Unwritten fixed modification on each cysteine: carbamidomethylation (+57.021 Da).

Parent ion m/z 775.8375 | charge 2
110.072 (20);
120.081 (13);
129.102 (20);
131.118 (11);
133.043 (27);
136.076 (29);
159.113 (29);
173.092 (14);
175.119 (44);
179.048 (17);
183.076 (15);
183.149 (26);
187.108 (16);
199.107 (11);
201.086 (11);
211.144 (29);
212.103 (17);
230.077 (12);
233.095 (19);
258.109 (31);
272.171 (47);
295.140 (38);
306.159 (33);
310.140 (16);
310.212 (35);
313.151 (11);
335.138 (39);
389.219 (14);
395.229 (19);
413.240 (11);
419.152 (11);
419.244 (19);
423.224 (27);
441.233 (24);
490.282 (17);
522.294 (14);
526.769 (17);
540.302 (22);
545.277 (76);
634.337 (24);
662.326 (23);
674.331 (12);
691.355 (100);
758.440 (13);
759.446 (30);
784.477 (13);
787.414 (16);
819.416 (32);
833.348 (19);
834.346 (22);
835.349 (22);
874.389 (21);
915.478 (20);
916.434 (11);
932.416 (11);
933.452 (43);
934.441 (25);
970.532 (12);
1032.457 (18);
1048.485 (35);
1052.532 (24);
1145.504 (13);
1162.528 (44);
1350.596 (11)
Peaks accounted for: y1 = 175.119 | y2 = 306.159 | y3 = 419.244 | y4 = 490.282 | y6 = 634.337 | y7 = 691.355 | y8 = 819.416 | y9 = 933.452 | y10 = 1048.485 | y11 = 1162.528 | y13 = 1350.596 | b2 = 201.086 | b3 = 258.109 | y7-NH3 = 674.331 | y9-NH3 = 916.434 | y11-NH3 = 1145.504 | b2-H2O = 183.076 | a2 = 173.092
Suggested sequence: EAGMNDNQGGSALMR
Reliability: confident
PTMs: none
Molecular formula: C59H99N21O24S2
Calculated mass: 1549.6613 Da
Intensity explained: 34%
Bonds covered: 12 of 14
Protein match: Ankyrin repeat protein 1 (GL50803_0017585, A8B4Q4)
Residues: 562-576
Species: Giardia intestinalis

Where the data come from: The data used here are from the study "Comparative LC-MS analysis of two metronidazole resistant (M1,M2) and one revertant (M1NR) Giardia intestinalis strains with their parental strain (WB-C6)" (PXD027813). The sample analysed here came from Giardia lamblia ATCC 50803. Experimental condition: material: trophozoite cells; medium: TYI-S-33; strain: WB-C6; genotype: parental, metronidazole sensitive. The sample was digested using trypsin. Data were collected with HCD fragmentation on Q Exactive Plus.